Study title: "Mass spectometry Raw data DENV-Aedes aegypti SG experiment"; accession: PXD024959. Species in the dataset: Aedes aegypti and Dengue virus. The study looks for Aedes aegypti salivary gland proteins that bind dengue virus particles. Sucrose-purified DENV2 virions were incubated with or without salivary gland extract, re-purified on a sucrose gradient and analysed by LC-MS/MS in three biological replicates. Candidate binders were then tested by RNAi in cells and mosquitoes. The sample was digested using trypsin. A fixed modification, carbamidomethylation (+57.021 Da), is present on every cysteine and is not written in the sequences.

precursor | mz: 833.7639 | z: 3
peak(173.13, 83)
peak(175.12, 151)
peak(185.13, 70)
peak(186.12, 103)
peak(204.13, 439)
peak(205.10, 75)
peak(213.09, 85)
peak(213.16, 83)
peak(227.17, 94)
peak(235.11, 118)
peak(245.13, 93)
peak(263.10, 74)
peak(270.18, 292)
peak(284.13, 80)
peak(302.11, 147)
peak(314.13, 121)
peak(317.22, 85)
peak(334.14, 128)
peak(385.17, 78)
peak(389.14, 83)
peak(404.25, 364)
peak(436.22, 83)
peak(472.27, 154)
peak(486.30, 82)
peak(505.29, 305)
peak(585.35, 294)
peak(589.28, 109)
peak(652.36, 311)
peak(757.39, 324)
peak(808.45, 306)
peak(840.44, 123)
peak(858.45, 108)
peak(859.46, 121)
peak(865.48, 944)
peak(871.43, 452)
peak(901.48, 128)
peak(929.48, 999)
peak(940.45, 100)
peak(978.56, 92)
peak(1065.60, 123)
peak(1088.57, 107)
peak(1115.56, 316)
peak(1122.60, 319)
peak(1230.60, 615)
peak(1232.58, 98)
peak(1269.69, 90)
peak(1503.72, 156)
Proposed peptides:
* RMAILGDTAWDFGSLGGVFTSIGK [0.35]
* RMAILGDTAWDFGSLGGVFTSLGK [0.30]
* RMAILGDTAWDFGSIGGVFTSIGK [0.30]
Measured neutral mass: 2498.270 Da
Ion assignments (first sequence): [(185.13, "internal AI"), (186.12, "y2-H2O"), (204.13, "y2"), (205.10, "internal FG"), (227.17, "internal IL"), (235.11, "internal DF-CO"), (263.10, "internal DF"), (302.11, "internal WD"), (317.22, "y3"), (404.25, "y4"), (472.27, "b4"), (505.29, "y5"), (585.35, "b5"), (652.36, "y6"), (757.39, "b7"), (808.45, "y8"), (840.44, "b8-H2O"), (858.45, "b8"), (865.48, "y9"), (929.48, "b9"), (978.56, "y10"), (1065.60, "y11"), (1115.56, "b10"), (1122.60, "y12"), (1230.60, "b11"), (1269.69, "y13"), (1503.72, "b14-H2O")]